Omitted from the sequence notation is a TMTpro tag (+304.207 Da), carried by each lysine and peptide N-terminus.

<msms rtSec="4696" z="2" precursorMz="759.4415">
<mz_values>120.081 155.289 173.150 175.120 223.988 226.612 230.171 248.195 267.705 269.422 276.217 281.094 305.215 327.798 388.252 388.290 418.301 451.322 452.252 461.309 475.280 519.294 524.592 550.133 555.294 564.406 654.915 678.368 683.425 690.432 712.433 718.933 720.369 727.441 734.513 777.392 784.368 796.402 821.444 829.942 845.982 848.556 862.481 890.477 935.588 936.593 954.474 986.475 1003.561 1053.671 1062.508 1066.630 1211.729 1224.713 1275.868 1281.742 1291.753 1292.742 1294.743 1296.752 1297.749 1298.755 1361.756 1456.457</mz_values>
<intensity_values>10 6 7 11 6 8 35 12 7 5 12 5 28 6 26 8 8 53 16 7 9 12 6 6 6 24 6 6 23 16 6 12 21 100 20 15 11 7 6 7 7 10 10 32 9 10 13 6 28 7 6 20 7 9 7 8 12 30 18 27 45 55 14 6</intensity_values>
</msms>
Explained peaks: 305.22 = intact tag, 451.32 = y(1)+, 452.25 = b(1)+, 519.29 = b(2)-CH4SO+, 555.29 = a(2)+, 564.41 = y(2)+, 720.37 = b(4)-CH4SO+, 727.44 = parent-CH4SO++, 734.51 = y(4)+, 777.39 = b(5)-CH4SO+, 784.37 = b(4)+, 848.56 = y(5)+, 890.48 = b(6)-CH4SO+, 935.59 = y(6)+, 936.59 = y(6)+ isotope, 954.47 = b(6)+, 1003.56 = b(7)-CH4SO+, 1066.63 = y(7)+
Best match: M(+15.99)MSNGILK, 99%
Modifications: oxidation on M1 | Formula: C53[13C]14H118N12[15N]4O18S2 | Calculated mass: 1516.8603 Da | Precursor error: +5.4 ppm | Matched intensity: 43% | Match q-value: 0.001 | Residues whose order the peaks leave open: G5-I6

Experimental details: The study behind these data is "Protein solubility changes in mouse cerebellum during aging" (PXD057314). Species of origin: Mus musculus. The sample: run type: fraction series; material: cerebellum; fraction: 30. The proteins underwent trypsin digestion. Instrument: Orbitrap Exploris 480, HCD.